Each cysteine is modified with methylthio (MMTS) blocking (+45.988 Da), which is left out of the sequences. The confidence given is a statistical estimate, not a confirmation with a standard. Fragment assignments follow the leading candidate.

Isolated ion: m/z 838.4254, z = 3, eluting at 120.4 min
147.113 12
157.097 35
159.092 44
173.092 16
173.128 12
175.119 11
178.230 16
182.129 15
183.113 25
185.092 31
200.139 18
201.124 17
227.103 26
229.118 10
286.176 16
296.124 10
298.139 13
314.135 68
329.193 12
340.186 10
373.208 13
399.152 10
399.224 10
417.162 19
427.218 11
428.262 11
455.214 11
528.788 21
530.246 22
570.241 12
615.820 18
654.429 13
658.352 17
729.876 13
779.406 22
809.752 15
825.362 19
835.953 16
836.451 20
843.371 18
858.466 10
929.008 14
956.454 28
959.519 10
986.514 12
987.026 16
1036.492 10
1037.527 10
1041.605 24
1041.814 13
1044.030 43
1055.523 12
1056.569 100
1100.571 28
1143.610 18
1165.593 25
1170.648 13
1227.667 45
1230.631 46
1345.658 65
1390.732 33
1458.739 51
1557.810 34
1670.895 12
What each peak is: 147.113 [y(1) +K], 373.208 [y(3) +PE], 658.352 [y(5) +RE], 858.466 [y(7) +SI], 959.519 [y(8) +T], 1056.569 [y(9) +P], 528.788 [y(9) 2+], 1143.610 [y(10) +S], 1230.631 [y(11) +S], 615.820 [y(11) 2+], 1345.658 [y(12) +D], 1458.739 [y(13) +I], 729.876 [y(13) 2+], 1557.810 [y(14) +V], 779.406 [y(14) 2+], 1670.895 [y(15) +I], 835.953 [y(15) 2+], 929.008 [y(17) 2+ +SV], 986.514 [y(18) 2+ +D], 1044.030 [y(19) 2+ +D], 1100.571 [y(20) 2+ +I], 185.092 [b(2) +SP], 314.135 [b(3) +E], 427.218 [b(4) +I], 843.371 [b(8)], 956.454 [b(9) +I], 1055.523 [b(10) +V], 296.124 [b(3)-H2O], 825.362 [b(8)-H2O], 157.097 [a(2)], 399.224 [a(4)], 173.128 [int(SI-CO)], 183.113 [int(SI-H2O)], 201.124 [int(SI)], 227.103 [int(PE)], 229.118 [int(ID)], 340.186 [int(PEI)], 417.162 [int(DDSV)], 455.214 [int(PEID)], 570.241 [int(PEIDD)], 836.451 [y(15) 2+ 13C]
First choice: SPEIDDSVIVIDSSPTSIREPEK
Probability: 99%
Formula: C107H177N27O42
Precursor error: -0.0 ppm
Share of listed intensity explained: 70%
Organism: Mus musculus
Order not shown by the fragments: S1-P2, S7-V8, S17-I18, R19-E20, P21-E22

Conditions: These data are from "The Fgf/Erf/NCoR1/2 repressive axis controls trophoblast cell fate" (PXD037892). Sample: Mus musculus. Experimental condition: strain: TSGFP trophoblast stem cell line; material: trophoblast stem cells; genotype: Tbl1x-3xFlag overexpression; treatment: PD0325901; dose: 3 µM; extract: anti-FLAG co-immunoprecipitation of nuclear extract, on-bead digest; method: Orbitrap Fusion Lumos. The proteins were cleaved with trypsin. Fragmentation: HCD.